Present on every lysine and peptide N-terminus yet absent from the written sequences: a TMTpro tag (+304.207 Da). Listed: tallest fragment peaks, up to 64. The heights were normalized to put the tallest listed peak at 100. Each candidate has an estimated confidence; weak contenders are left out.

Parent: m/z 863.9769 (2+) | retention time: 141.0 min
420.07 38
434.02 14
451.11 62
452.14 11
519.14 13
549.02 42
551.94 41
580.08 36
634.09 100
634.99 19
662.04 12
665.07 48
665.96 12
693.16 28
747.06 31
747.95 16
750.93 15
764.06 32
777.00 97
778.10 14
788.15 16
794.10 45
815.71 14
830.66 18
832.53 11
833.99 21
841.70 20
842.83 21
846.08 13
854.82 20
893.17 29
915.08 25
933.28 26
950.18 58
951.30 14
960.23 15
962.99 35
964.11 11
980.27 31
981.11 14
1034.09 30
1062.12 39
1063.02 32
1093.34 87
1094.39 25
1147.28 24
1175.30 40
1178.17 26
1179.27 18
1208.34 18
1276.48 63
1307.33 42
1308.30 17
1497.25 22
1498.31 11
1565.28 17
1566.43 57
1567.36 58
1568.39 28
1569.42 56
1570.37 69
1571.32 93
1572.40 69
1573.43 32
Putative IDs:
1. EDLDWAIEK	almost certain
Modifications: only the fixed ones
Molecular formula: C66[13C]14H125N13[15N]4O24
Matched intensity: 35%
Neutral mass: 1725.939 Da
Interpreted peaks: b1 (434.02); y1 (451.11); y1 isotope (452.14); b2 (549.02); y2 (580.08); a3 (634.09); b3 (662.04); y3 (693.16); y4 (764.06); b4 (777.00); b4 isotope (778.10); parent-H2O++ (854.82); y5-NH3 (933.28); y5 (950.18); y5 isotope (951.30); b5 (962.99); b5 isotope (964.11); b6 (1034.09); b7 (1147.28); b8 (1276.48)

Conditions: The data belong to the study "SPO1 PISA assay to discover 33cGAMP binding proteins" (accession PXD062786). Taxonomy: Bacillus phage SPO1. Sample details: material: phage-infected cell lysate; extract: soluble protein after heat treatment (PISA); multiplexed conditions: buffer control, 3′3′-cGAMP 200 µM, 3′3′-cGG 200 µM; heat gradient 48–58 °C. Proteolysis: trypsin. Fragment spectra were generated by CID and measured on Orbitrap Eclipse. MS2 resolution: low (0.5 m/z tolerance).